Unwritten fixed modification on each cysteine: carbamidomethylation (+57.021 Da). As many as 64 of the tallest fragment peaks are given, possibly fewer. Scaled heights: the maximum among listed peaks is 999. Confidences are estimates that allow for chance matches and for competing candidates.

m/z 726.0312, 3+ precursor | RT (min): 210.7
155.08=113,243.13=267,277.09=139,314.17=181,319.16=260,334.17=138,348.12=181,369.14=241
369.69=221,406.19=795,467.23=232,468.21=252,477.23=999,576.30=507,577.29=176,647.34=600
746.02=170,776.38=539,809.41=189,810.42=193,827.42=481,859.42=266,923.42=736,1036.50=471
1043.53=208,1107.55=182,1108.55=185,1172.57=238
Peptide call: QADAVLSAALEAIM[Oxidation]EAVASGDK (confidence 90%)
Mods: oxidation on M14 | Chemical formula: C91H154N24O35S | Theoretical neutral mass: 2175.0729 Da | Precursor mass error: -0.5 ppm | Explained intensity: 86% | Bonds covered: 10 of 21 | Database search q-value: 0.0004
Explained peaks: 319.16 (y3); 406.19 (y4); 477.23 (y5); 576.30 (y6); 647.34 (y7); 776.38 (y8); 923.42 (y9); 1036.50 (y10); 1107.55 (y11); 827.42 (b9); 859.42 (y9-64); 369.14 (b4-17); 467.23 (b5-18); 468.21 (b5-17); 809.41 (b9-18); 810.42 (b9-17); 243.13 (int. LE); 277.09 (int. M[Oxidation]E); 314.17 (int. ALE); 348.12 (int. M[Oxidation]EA); 1108.55 (y11 M+1)

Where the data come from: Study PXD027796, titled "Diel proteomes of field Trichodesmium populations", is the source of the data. Hand-picked colonies rinsed in filtered seawater, collected on 0.2 µm filters and flash frozen; SDS protein extraction, tube-gel trypsin digestion; 4 h C18 nanoLC gradient on a Q Exactive HF, MS1 m/z 380-1280, data-dependent acquisition. Experimental condition: organism: Trichodesmium; material: colonies of mixed morphology; setting: open ocean surface, subtropical Atlantic; extract: SDS protein extract, tryptic digest. The protease used was trypsin. Measurements were performed with Q Exactive HF as the instrument.